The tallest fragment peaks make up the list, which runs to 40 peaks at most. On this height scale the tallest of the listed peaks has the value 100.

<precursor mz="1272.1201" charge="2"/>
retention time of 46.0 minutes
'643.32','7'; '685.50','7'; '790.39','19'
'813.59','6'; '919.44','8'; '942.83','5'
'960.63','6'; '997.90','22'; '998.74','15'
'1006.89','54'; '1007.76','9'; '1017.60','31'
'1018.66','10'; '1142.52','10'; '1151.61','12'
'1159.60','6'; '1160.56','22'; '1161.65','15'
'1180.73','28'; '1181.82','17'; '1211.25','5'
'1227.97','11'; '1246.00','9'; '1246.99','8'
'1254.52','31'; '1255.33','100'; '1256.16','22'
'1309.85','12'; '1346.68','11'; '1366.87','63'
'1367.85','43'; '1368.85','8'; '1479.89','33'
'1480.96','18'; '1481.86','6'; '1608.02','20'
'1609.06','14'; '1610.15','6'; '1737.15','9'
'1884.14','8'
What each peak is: 643.32 is b5-NH3; 685.50 is y6; 790.39 is b6-NH3; 813.59 is y7; 919.44 is b7-NH3; 960.63 is y8; 1006.89 is y17++; 1017.60 is y9; 1018.66 is y9 M+1; 1159.60 is b9-H2O; 1160.56 is b9-NH3; 1161.65 is b9-NH3 M+1; 1180.73 is y10; 1181.82 is y10 M+1; 1309.85 is y11; 1346.68 is b11-NH3; 1366.87 is y12; 1367.85 is y12 M+1; 1479.89 is y13; 1480.96 is y13 M+1; 1608.02 is y14; 1609.06 is y14 M+1; 1737.15 is y15; 1884.14 is y16
Best candidate: QNC[+71.0371]DQFEKLGEYGFQNALIVR (70%); alternatively anything else (30%)
Precursor neutral mass: 2542.226 Da

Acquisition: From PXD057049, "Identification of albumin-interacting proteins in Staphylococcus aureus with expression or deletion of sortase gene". The sample derives from Staphylococcus aureus. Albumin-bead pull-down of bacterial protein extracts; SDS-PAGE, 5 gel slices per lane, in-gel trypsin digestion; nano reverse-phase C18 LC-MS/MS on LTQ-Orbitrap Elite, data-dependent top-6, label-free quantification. Sample conditions: genotype: srtA deletion; treatment: albumin bait; extract: albumin pull-down. Enzyme used for proteolysis: trypsin. Setup: LTQ Orbitrap Elite, CID. Fragments were measured at unit resolution, so match them within 0.5 m/z.